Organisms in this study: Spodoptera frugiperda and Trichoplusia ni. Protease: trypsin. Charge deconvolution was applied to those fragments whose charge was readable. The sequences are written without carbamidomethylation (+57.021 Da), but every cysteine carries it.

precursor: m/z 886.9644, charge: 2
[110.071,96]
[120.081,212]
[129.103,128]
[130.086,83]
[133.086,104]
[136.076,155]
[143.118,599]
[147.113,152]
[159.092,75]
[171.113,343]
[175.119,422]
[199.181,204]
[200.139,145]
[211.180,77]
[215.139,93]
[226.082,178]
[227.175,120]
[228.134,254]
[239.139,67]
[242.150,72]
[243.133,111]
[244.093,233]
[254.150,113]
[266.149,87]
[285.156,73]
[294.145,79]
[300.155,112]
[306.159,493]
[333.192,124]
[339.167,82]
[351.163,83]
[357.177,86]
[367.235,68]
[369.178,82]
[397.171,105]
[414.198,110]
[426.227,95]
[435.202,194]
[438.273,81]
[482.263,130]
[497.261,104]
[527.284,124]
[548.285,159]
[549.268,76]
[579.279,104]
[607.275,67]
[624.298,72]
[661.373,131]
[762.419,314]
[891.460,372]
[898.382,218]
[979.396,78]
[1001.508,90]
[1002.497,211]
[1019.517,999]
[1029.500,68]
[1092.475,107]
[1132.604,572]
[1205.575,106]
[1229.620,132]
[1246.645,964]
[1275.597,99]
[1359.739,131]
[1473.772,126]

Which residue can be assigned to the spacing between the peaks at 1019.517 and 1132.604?
The peaks are 113.087 apart, matching leucine or isoleucine (L/I) with residue mass 113.084.

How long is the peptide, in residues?
A total of 15 residues.

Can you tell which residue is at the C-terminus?
Arginine (R)

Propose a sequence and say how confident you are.
GIENLNIQETLLEMR - confident

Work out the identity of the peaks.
{"y8": 1019.517, "y10": 1246.645, "a2": 143.118, "y9": 1132.604, "y2": 306.159, "y1": 175.119, "y7": 891.460, "b2": 171.113, "y6": 762.419, "NL internal": 228.134, "EN internal": 244.093, "y8-NH3": 1002.497, "LL-CO internal": 199.181, "y3": 435.202, "EN-H2O internal": 226.082, "y4": 548.285, "NL-CO internal": 200.139, "y10-NH3": 1229.620, "y11": 1359.739, "y5": 661.373, "y12": 1473.772, "b5": 527.284, "LL internal": 227.175, "b3": 300.155, "IE internal": 243.133, "b4": 414.198, "b4-NH3": 397.171, "TL internal": 215.139, "y8-H2O": 1001.508, "IEN internal": 357.177, "IEN-H2O internal": 339.167, "b6-NH3": 624.298, "IQ internal": 242.150}

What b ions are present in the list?
b2, b3, b4 and b5.

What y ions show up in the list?
y1, y2, y3, y4, y5, y6, y7, y8, y9, y10, y11 and y12.

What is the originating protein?
protein-tyrosine-phosphatase (LOC118263451, A0A9R0EFY4, Spodoptera frugiperda), residues 251 to 265; number of other genes with the same peptide: 1.

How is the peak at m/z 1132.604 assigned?
The identity of the m/z 1132.604 peak is y9: the last 9 residues (IQETLLEMR), charge 1+.